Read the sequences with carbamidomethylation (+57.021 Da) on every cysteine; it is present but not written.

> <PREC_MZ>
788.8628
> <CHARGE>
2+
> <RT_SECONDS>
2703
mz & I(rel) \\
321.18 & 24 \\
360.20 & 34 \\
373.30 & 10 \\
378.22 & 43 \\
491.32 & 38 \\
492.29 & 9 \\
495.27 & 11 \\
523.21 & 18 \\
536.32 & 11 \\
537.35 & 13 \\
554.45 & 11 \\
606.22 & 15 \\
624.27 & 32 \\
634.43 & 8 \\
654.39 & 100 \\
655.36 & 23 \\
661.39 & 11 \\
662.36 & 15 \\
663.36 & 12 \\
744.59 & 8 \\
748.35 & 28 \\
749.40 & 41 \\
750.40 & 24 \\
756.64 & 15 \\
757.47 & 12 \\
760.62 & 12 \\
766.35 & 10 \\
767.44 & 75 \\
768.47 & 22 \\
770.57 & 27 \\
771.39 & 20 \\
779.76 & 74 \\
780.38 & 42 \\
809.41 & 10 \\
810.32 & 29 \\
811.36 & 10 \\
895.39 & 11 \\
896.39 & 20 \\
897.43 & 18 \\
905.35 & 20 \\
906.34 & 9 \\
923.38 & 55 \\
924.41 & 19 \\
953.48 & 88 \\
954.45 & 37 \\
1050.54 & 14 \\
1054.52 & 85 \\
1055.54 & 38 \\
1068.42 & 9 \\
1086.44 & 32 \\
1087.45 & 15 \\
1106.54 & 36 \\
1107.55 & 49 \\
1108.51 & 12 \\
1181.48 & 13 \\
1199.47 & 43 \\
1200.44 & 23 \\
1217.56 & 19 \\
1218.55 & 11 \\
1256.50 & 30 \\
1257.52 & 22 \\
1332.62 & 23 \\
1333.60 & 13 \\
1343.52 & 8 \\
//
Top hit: EDDYTWLYIGSSK
Assignment confidence: near certain, 99%
Competing matches: -
PTMs: none
Calculated mass: 1575.7093 Da
Mass error: +1.1 ppm
Neutral mass: 1575.711 Da
Residues the ladder does not order: E1-D2, S12-K13
Peak assignments:
y3	321.18
b3	360.20
y4	378.22
y5	491.32
y5 M+1	492.29
a4	495.27
b4	523.21
b5-H2O	606.22
b5	624.27
y6	654.39
y6 M+1	655.36
y7	767.44
y7 M+1	768.47
p-H2O++	779.76
b6	810.32
b6 M+1	811.36
a7	895.39
b7-H2O	905.35
b7-H2O M+1	906.34
b7	923.38
b7 M+1	924.41
y8	953.48
y8 M+1	954.45
y9	1054.52
y9 M+1	1055.54
b8-H2O	1068.42
b8	1086.44
b8 M+1	1087.45
b9-H2O	1181.48
b9	1199.47
b9 M+1	1200.44
y10	1217.56
y10 M+1	1218.55
b10	1256.50
b10 M+1	1257.52
y11	1332.62
y11 M+1	1333.60
b11	1343.52

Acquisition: Experimental condition: run type: standard; material: synthetic tryptic peptide pool. Fragmentation: CID; instrument: Orbitrap Fusion ETD. MS2 resolution: low (0.5 m/z tolerance). The sample consists of synthetic peptides.